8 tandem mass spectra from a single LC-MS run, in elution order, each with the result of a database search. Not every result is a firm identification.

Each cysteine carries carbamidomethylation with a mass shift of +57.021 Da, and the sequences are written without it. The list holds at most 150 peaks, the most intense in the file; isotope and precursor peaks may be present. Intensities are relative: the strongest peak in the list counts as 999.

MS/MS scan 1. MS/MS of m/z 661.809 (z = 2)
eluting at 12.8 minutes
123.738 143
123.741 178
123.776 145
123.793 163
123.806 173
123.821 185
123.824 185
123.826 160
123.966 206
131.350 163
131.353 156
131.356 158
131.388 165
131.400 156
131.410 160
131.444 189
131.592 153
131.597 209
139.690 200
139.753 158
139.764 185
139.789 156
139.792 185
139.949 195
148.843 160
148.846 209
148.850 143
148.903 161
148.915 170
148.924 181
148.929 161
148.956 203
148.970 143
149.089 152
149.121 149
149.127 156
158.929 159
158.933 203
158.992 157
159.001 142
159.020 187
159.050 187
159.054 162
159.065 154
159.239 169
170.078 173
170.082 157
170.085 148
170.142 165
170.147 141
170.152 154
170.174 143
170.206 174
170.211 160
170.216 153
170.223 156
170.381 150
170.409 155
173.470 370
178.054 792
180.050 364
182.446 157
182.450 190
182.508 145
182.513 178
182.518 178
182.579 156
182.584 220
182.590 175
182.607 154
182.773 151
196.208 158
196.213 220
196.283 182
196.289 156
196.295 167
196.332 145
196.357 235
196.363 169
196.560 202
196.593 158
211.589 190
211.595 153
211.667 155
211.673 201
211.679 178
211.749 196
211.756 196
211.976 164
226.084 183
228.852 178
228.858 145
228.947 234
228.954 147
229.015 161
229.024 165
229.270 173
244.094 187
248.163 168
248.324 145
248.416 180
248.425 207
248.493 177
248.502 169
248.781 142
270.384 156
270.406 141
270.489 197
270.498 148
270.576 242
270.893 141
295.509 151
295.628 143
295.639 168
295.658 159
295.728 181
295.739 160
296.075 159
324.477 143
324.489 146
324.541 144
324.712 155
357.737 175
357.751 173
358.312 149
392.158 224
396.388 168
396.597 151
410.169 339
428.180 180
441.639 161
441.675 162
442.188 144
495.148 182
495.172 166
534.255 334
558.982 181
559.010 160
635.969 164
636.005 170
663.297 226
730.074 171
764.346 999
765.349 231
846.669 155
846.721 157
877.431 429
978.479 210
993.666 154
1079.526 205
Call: ENTTITEGGGDTK [probable, 85%]
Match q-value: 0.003
Fragment matches:
248.163,y2
534.255,y6
764.346,y8
877.431,y9
978.479,y10
1079.526,y11
244.094,b2
226.084,b2-H2O
428.180,b4-H2O
765.349,y8 iso1

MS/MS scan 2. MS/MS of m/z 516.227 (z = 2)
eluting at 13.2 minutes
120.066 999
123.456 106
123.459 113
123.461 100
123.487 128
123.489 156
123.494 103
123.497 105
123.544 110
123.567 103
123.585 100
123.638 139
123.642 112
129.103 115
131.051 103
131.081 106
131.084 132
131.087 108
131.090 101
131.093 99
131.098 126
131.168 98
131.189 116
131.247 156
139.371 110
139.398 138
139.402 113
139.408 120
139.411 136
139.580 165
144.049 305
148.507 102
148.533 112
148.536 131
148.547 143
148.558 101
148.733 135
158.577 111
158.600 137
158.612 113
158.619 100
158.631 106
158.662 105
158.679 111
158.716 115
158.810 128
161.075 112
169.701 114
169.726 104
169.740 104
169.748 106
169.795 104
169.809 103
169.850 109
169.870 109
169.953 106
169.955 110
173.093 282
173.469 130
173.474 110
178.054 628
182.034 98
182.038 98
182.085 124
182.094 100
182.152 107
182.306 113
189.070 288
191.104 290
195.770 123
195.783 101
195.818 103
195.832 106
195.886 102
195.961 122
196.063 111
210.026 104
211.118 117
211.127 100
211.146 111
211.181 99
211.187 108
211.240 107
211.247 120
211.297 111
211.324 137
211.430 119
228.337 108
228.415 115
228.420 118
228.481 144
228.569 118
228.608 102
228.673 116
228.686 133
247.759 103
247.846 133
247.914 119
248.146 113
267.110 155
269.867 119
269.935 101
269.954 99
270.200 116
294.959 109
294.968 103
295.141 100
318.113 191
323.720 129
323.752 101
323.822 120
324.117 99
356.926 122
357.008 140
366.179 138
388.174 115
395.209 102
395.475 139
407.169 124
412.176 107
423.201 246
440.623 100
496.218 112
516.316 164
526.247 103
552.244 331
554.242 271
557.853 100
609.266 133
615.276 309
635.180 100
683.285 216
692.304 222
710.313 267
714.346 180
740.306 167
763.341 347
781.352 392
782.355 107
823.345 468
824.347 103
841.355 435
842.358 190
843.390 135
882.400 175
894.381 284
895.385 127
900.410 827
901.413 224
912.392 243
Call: none found

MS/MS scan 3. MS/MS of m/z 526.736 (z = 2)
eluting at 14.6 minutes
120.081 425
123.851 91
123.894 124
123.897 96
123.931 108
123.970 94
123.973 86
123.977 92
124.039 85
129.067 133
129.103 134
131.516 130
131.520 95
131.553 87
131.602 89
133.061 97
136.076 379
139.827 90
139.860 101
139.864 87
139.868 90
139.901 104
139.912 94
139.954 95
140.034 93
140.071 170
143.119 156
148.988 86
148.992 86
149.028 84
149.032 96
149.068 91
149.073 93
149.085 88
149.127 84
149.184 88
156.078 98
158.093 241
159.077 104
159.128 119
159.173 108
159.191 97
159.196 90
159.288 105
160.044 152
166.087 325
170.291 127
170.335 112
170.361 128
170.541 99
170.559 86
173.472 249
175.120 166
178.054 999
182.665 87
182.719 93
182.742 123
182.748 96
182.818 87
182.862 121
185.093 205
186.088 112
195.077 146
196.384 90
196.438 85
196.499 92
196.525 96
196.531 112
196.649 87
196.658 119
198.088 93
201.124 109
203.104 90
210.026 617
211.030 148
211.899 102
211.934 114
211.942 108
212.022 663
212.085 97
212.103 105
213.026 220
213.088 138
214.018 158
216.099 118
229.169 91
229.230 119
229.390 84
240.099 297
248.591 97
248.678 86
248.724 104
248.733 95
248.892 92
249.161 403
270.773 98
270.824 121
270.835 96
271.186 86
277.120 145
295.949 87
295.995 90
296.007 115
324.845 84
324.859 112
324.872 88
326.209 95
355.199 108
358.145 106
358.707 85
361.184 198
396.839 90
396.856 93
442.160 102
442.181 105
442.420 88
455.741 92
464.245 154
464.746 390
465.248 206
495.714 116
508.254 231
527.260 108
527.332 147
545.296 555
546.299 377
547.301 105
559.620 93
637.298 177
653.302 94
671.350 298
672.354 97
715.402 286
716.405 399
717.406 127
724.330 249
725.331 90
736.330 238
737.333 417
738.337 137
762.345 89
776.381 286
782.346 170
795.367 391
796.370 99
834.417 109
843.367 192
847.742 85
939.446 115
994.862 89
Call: EQASEFADR [probable, 90%]
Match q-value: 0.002
Fragment matches:
175.120,y1
361.184,y3
508.254,y4
637.298,y5
724.330,y6
795.367,y7
158.093,y1-NH3
240.099,b2-H2O
120.081,imm. F
725.331,y6 iso1
796.370,y7 iso1

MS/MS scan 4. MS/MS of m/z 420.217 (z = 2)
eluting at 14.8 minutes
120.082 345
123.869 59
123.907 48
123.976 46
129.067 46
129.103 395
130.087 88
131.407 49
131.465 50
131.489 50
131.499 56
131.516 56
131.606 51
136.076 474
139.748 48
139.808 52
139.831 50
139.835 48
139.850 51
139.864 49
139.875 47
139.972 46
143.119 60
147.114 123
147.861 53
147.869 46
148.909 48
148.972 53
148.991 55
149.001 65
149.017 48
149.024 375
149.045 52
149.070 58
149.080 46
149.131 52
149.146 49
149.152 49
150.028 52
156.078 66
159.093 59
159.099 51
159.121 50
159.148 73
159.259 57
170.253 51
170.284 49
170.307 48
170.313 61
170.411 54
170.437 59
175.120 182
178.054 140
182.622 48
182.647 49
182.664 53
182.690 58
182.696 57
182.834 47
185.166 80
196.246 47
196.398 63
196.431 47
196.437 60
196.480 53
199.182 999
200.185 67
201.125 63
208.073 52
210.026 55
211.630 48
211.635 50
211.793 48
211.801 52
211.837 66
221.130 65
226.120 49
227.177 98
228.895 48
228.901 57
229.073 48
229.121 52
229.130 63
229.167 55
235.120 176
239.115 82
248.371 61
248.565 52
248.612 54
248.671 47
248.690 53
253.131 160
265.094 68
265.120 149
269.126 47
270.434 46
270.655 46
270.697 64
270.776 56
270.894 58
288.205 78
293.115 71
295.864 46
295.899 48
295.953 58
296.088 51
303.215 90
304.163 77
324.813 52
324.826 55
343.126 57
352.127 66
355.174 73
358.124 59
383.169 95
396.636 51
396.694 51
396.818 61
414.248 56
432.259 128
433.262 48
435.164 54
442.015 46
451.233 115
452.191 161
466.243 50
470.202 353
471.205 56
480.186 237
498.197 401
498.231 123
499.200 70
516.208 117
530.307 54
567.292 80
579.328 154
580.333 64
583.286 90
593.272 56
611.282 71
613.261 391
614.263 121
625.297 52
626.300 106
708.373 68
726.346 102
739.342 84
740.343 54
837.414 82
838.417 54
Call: no confident match

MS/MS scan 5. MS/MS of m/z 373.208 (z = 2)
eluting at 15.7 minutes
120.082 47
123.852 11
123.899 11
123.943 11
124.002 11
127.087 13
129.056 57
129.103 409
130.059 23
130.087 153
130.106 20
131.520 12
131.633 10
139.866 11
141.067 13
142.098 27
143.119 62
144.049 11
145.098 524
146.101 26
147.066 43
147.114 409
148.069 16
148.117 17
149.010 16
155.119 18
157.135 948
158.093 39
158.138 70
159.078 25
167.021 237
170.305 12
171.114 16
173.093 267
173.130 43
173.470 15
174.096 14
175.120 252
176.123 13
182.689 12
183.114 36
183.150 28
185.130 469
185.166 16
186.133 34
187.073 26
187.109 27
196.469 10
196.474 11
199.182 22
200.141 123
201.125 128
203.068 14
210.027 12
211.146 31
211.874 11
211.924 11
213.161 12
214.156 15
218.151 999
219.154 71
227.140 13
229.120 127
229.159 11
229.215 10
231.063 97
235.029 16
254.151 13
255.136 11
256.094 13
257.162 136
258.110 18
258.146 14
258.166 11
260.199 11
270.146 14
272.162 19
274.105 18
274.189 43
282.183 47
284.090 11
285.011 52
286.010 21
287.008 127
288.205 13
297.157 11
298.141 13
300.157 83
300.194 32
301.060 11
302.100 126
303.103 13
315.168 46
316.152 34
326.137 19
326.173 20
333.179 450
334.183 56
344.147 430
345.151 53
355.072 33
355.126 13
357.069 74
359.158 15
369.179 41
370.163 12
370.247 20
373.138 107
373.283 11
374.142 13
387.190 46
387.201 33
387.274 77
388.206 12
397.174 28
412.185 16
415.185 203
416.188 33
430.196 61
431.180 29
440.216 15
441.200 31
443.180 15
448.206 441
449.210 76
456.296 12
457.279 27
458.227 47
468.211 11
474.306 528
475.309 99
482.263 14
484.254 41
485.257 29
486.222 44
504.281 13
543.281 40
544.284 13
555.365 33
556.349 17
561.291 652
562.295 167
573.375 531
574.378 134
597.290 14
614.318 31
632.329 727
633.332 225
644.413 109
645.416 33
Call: LALDDAK [confident, 98%]
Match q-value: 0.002
Fragment matches:
147.114,y1
218.151,y2
333.179,y3
448.206,y4
561.291,y5
632.329,y6
185.130,b2
129.103,y1-H2O
130.087,y1-NH3
200.141,y2-H2O
201.125,y2-NH3
315.168,y3-H2O
316.152,y3-NH3
430.196,y4-H2O
431.180,y4-NH3
543.281,y5-H2O
614.318,y6-H2O
157.135,a2
159.078,int(DA-CO)
187.073,int(DA)
203.068,int(DD-CO)
229.120,int(LD)
231.063,int(DD)
300.157,int(ALD)
302.100,int(DDA)
344.147,int(LDD)
415.185,int(ALDD)
130.106,y1-H2O iso1
148.117,y1 iso1
158.138,a2 iso1
186.133,b2 iso1
219.154,y2 iso1
303.103,int(DDA) iso1
334.183,y3 iso1
345.151,int(LDD) iso1
416.188,int(ALDD) iso1
449.210,y4 iso1
544.284,y5-H2O iso1
562.295,y5 iso1
633.332,y6 iso1

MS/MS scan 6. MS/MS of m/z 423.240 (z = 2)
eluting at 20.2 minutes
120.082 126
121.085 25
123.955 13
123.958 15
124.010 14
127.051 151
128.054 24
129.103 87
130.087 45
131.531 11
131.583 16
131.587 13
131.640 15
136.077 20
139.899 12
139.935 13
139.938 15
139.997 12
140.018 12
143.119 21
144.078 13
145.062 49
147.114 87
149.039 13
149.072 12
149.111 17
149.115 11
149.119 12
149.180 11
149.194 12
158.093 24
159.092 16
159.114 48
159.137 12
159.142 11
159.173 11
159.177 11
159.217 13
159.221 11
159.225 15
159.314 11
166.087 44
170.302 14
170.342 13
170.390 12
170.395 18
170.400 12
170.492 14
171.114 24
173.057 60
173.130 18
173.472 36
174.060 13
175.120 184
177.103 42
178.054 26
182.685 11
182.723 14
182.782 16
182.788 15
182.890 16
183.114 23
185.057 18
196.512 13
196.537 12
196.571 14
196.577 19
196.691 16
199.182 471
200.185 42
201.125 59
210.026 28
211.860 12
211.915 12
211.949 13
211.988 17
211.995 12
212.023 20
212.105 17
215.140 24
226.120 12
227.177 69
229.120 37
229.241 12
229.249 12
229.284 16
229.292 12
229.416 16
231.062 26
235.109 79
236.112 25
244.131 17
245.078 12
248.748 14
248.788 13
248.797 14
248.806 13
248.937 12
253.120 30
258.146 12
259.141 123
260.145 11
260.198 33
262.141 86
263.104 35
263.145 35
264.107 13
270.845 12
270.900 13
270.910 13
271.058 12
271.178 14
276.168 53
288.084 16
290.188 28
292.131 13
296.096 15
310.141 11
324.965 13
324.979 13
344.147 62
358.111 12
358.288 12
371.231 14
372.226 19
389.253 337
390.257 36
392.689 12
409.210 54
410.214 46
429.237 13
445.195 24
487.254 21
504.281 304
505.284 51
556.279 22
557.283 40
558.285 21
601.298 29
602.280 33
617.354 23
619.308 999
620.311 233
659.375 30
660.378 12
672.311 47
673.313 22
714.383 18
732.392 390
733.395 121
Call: LLDDITR [probable, 95%]
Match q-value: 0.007
Fragment matches:
175.120,y1
276.168,y2
389.253,y3
504.281,y4
619.308,y5
732.392,y6
227.177,b2
158.093,y1-NH3
259.141,y2-NH3
372.226,y3-NH3
487.254,y4-NH3
244.131,y4-NH3 2+
601.298,y5-H2O
602.280,y5-NH3
714.383,y6-H2O
199.182,a2
201.125,int(LD-CO)
215.140,int(IT)
229.120,int(LD)
231.062,int(DD)
344.147,int(LDD)
445.195,int(DDIT)
200.185,a2 iso1
260.145,y2-NH3 iso1
390.257,y3 iso1
505.284,y4 iso1
620.311,y5 iso1
733.395,y6 iso1

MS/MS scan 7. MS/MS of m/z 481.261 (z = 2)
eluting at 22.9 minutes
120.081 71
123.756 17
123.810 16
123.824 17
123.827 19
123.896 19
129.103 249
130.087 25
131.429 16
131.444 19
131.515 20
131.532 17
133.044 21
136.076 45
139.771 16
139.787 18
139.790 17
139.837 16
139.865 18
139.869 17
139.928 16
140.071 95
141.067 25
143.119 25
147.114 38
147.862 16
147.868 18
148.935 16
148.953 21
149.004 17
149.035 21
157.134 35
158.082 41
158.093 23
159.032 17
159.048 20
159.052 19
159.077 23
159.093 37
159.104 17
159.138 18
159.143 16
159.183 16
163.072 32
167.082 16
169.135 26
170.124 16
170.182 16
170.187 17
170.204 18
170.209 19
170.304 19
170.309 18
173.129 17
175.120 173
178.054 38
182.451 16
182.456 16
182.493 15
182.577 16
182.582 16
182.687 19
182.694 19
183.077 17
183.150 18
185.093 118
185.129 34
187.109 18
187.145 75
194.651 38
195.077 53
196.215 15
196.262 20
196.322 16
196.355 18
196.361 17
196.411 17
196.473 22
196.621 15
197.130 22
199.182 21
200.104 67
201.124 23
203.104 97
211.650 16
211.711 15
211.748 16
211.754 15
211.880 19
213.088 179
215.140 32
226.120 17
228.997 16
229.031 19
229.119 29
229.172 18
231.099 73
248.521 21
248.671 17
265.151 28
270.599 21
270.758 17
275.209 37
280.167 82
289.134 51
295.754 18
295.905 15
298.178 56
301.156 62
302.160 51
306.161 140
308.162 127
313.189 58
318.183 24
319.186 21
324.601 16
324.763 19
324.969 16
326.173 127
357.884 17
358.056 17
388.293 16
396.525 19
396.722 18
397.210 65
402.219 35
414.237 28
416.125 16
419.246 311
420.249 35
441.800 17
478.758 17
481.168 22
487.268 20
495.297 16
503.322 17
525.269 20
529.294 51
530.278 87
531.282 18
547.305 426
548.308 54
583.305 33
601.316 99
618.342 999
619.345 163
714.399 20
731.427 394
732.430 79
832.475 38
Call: ETIAQLMR [confident, 99%]
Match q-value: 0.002
Fragment matches:
175.120,y1
306.161,y2
419.246,y3
547.305,y4
618.342,y5
731.427,y6
832.475,y7
231.099,b2
158.093,y1-NH3
289.134,y2-NH3
402.219,y3-NH3
529.294,y4-H2O
530.278,y4-NH3
601.316,y5-NH3
714.399,y6-NH3
213.088,b2-H2O
326.173,b3-H2O
397.210,b4-H2O
525.269,b5-H2O
203.104,a2
157.134,int(IA-CO)
185.129,int(IA)
187.145,int(TI-CO)
197.130,int(TI-H2O)
200.104,int(AQ)
215.140,int(TI)
313.189,int(IAQ)
414.237,int(TIAQ)
420.249,y3 iso1
531.282,y4-NH3 iso1
548.308,y4 iso1
619.345,y5 iso1
732.430,y6 iso1

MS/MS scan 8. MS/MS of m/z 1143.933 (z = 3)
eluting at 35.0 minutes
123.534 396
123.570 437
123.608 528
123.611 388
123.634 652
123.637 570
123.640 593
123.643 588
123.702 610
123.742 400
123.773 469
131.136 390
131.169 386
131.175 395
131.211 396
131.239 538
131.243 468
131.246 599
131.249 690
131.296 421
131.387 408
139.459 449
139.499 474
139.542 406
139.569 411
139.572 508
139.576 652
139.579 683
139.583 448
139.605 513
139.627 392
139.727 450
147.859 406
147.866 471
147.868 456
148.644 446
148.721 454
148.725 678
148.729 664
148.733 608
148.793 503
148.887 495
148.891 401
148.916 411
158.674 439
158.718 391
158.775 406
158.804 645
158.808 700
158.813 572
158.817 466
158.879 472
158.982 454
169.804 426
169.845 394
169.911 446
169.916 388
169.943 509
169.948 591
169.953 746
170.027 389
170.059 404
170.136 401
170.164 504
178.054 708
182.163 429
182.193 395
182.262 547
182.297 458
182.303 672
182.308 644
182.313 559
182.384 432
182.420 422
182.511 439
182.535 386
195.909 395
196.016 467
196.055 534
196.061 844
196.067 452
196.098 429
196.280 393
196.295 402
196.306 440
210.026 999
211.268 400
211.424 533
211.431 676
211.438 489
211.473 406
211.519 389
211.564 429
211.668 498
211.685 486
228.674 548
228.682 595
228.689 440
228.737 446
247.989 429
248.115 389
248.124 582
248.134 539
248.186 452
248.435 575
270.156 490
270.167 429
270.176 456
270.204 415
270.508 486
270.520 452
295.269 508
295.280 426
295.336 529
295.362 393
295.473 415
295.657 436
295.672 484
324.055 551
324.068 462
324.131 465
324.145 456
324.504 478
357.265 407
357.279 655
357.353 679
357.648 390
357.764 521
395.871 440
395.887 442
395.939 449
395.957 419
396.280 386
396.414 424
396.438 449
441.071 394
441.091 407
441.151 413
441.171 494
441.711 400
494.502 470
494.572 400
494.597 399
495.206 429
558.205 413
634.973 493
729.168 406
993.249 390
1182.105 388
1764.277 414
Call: unidentified

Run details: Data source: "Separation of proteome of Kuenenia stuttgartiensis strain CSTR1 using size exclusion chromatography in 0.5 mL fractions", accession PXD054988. Sampled organism(s): Candidatus Kuenenia stuttgartensis. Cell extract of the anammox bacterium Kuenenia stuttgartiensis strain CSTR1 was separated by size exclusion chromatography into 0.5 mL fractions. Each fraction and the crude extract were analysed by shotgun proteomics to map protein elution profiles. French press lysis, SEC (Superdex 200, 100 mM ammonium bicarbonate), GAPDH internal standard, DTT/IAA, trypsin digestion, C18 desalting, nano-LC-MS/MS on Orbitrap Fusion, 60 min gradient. Sample conditions: run type: fraction series; strain: CSTR1; material: cell extract; extract: size exclusion fraction F17 (0.5 mL); fraction: F17. Protease: trypsin. Spectra were acquired by HCD fragmentation; the instrument was Orbitrap Fusion.